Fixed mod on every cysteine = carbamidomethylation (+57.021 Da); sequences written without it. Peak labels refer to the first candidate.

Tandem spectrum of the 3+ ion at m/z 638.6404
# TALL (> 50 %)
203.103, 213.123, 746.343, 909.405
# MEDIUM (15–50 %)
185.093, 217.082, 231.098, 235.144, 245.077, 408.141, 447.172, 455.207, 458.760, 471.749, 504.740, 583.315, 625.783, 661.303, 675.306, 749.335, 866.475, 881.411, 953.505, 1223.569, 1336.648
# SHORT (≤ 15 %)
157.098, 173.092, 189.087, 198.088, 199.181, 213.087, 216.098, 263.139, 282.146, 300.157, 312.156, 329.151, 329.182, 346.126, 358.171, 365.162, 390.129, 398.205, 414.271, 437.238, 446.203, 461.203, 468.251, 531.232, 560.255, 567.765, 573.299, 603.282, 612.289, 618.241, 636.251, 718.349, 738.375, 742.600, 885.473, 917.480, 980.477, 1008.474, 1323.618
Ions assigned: {"internal GSA-H2O": 198.088, "internal GSA": 216.098, "y2-H2O": 231.098, "b6-H2O^2": 329.151, "internal GSAI": 329.182, "internal SEE": 346.126, "b7-NH3^2": 365.162, "b8-H2O^2": 446.203, "y4-H2O": 447.172, "b8^2": 455.207, "b9^2": 504.740, "y5-H2O": 560.255, "b11-H2O^2": 567.765, "b12-H2O^2": 603.282, "b12^2": 612.289, "b6": 675.306, "a7": 718.349, "b7": 746.343, "a8": 881.411, "b8": 909.405, "a9": 980.477, "b9": 1008.474, "b12": 1223.569, "b13": 1336.648}
Call: DSRTNTAYVGSAILSEET
Match confidence: probable, 90%
Modifications: none
Calculated mass: 1912.9014 Da
Error: -1.1 ppm
Explained intensity: 47%
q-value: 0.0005
Order not fixed by the main ion series: D1-T6, G10-A12, L14-T18

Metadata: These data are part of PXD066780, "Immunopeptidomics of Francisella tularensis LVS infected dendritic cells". The peptides went into the measurement without being digested by a protease. Data were collected on Q Exactive.